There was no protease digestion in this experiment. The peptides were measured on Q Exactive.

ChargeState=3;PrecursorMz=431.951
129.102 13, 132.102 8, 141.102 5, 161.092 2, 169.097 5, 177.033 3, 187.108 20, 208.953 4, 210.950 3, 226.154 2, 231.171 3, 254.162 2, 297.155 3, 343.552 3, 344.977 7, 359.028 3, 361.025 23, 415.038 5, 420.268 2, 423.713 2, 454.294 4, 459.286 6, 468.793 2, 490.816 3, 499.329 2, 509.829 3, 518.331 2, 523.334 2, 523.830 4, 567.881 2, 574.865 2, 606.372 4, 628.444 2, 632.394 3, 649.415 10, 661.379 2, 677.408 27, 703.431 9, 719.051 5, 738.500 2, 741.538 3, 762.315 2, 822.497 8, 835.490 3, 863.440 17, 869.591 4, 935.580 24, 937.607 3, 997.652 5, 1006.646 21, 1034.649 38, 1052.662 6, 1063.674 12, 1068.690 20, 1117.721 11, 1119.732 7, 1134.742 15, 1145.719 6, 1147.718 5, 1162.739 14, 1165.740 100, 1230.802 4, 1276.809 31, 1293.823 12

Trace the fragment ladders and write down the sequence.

Precursor record: m/z 431.951 | charge 3+ | neutral mass 1292.831 Da.

In the y series, reading runs from the C-terminus and begins at water plus a proton (19.018):
y1 132.102: +113.084 = L/I
y2 231.171: +99.069 = V
y? 628.444: +397.273 = a gap, left open
y? 741.538: +113.094 = L/I
y? 869.591: +128.053 = Q
y? 997.652: +128.061 = Q
y? 1068.690: +71.038 = A
y? 1165.740: +97.050 = P
Between the last y ion and the whole peptide (MH+): 128.10 = K

Beginning at a proton (1.007), read the b ions from the N-terminus:
b2 226.154: +225.147 = a mass that would fit K + P
b? 822.497: +596.343 = a gap, left open
b? 1063.674: +241.177 = a mass that would fit K + L/I
b? 1162.739: +99.065 = V
Gap between the last b ion and the whole peptide (MH+, less water): 113.09 = L/I

Given the precursor mass, the b ion at 822.497 and the y ion at 628.444 break bonds that are 156.10 apart: R

Combined: KPAQQLR<241.177>VL. These steps give only the mass of each gap. Any L could be I.

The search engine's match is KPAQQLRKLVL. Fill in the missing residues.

The gap of 241.177 is KL, calculated 241.179.
Calculated mass 1292.829 Da; observed 1292.831 Da.

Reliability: near certain
Marked peaks:
* 132.102 = y1
* 226.154 = b2
* 231.171 = y2
* 297.155 = internal PAQ
* 490.816 = y8-NH3^2
* 499.329 = y8^2
* 523.334 = b9-H2O^2
* 523.830 = b9-NH3^2
* 574.865 = y10-NH3^2
* 628.444 = y5
* 741.538 = y6
* 822.497 = b7
* 869.591 = y7
* 997.652 = y8
* 1063.674 = b9
* 1068.690 = y9
* 1134.742 = a10
* 1145.719 = b10-NH3
* 1162.739 = b10
* 1165.740 = y10